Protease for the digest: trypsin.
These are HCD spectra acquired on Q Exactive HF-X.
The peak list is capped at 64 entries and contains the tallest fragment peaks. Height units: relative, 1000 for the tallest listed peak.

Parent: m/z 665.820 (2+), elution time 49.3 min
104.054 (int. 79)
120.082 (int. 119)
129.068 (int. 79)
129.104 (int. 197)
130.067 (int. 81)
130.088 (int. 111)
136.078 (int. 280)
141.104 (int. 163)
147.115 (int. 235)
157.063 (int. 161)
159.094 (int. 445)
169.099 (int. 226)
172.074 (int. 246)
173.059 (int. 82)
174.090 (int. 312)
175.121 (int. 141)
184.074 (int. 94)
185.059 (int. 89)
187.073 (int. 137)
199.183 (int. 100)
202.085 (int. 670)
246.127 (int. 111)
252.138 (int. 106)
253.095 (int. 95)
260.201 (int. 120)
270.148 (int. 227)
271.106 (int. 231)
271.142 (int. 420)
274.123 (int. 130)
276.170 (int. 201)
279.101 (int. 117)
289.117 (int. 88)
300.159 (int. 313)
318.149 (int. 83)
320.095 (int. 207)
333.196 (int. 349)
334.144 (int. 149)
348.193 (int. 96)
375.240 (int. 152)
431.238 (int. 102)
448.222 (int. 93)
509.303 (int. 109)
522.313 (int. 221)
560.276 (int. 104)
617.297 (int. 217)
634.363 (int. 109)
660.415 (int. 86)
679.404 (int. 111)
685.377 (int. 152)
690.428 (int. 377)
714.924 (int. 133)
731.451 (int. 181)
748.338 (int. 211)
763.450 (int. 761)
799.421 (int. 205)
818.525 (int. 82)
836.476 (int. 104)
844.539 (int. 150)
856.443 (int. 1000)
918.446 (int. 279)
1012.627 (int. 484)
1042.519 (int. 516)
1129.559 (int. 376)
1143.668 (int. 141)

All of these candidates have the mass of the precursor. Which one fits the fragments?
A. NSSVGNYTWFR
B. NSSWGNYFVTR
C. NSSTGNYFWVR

B (NSSWGNYFVTR).

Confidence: near certain
Labelled peaks:
175.121,y1+
276.170,y2+
375.240,y3+
522.313,y4+
685.377,y5+
799.421,y6+
856.443,y7+
1042.519,y8+
1129.559,y9+
202.085,b2+
289.117,b3+
184.074,b2-H2O+
185.059,b2-NH3+
271.106,b3-H2O+
174.090,a2+
120.082,imm(F)
136.078,imm(Y)
159.094,imm(W)
Likely also present: NGVYDMDNNIPATITSHKPGYLIK, charge 4, m/z 666.10; its peaks: y1+ 147.115, b2+ 172.074, y2+ 260.201, b3+ 271.142, y6+ 690.428, y7+ 818.525, y10+ 1143.668